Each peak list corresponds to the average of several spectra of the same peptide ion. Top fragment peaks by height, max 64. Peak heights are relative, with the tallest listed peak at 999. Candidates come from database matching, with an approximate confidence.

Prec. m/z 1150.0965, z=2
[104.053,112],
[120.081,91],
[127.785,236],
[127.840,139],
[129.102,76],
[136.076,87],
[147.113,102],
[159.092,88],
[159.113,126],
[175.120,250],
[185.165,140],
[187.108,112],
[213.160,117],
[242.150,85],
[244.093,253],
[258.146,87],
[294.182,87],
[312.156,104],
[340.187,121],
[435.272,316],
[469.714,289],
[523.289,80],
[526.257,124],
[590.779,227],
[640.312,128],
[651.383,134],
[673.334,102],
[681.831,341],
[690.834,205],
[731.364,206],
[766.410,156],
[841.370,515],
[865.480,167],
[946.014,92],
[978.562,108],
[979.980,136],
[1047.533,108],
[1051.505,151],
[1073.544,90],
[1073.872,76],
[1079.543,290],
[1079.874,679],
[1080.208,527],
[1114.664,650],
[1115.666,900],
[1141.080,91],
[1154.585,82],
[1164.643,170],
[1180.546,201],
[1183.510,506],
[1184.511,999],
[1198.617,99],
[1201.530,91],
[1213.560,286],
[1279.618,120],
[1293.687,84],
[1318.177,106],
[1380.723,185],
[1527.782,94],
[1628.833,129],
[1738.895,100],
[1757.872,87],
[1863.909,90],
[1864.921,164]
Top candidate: LEVTVETFSEWIVDKTQFK (near certain, 99%)
Mods: none | Calculated mass: 2298.1784 Da | Explained intensity: 14% | Organism: Escherichia coli
Identified fragments:
| m/z | ion |
|---|---|
| 1380.723 | y11 |
| 1164.643 | y9 |
| 865.480 | y7 |
| 766.410 | y6 |
| 651.383 | y5 |
| 1628.833 | y13 |
| 978.562 | y8 |
| 147.113 | y1 |
| 1527.782 | y12 |
| 120.081 | imm. F |
| 159.092 | imm. W |
| 294.182 | y2 |
| 1757.872 | y14 |
| 1293.687 | y10 |
| 523.289 | y4 |
| 129.102 | y1-H2O |

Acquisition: Species: Escherichia coli. Fragment ions were generated by HCD.